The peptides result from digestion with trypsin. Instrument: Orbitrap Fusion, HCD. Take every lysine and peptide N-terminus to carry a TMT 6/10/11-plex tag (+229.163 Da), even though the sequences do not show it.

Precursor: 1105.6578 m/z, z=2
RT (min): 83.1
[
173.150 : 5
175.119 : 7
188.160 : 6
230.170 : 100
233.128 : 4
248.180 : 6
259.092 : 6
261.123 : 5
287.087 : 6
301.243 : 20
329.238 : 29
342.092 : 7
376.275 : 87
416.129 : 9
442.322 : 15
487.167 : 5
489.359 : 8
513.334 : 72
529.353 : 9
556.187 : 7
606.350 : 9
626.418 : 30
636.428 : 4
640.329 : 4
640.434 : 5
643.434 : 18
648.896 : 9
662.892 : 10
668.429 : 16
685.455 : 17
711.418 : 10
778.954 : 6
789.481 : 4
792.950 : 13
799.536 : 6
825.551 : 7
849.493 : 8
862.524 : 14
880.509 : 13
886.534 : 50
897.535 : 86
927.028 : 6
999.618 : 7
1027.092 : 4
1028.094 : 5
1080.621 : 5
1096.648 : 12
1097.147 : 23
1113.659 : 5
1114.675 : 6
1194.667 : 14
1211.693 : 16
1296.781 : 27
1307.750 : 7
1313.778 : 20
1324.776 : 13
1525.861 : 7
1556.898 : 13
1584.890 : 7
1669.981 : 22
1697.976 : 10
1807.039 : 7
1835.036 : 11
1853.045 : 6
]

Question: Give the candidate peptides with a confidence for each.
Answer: VLSRPDSLNLPYLHK
Posterior probability: 99%

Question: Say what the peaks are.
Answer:
376.275 → y1 +K
513.334 → y2 +H
626.418 → y3 +L
789.481 → y4 +Y
886.534 → y5 +P
999.618 → y6 +L
1113.659 → y7 +N
1313.778 → y9 +SL
1525.861 → y11 +PD
329.238 → b1 +V
442.322 → b2 +L
529.353 → b3 +S
685.455 → b4 +R
897.535 → b6 +PD
1211.693 → b9 +SLN
606.350 → b9 2+
1324.776 → b10 +L
662.892 → b10 2+
711.418 → b11 2+ +P
1584.890 → b12 +Y
792.950 → b12 2+
1697.976 → b13 +L
849.493 → b13 2+
1835.036 → b14 +H
668.429 → b4-NH3
880.509 → b6-NH3
1080.621 → b8-NH3
1194.667 → b9-NH3
1307.750 → b10-NH3
301.243 → a1
1296.781 → a10
1556.898 → a12
1669.981 → a13
1807.039 → a14
1096.648 → precursor-H2O 2+
1097.147 → precursor-NH3 2+
233.128 → internal PY-CO
261.123 → internal PY
640.329 → internal PDSLNL
230.170 → cleaved tag

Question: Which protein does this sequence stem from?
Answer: Prohibitin (Phb2, A8DYI6), residues 109 to 123.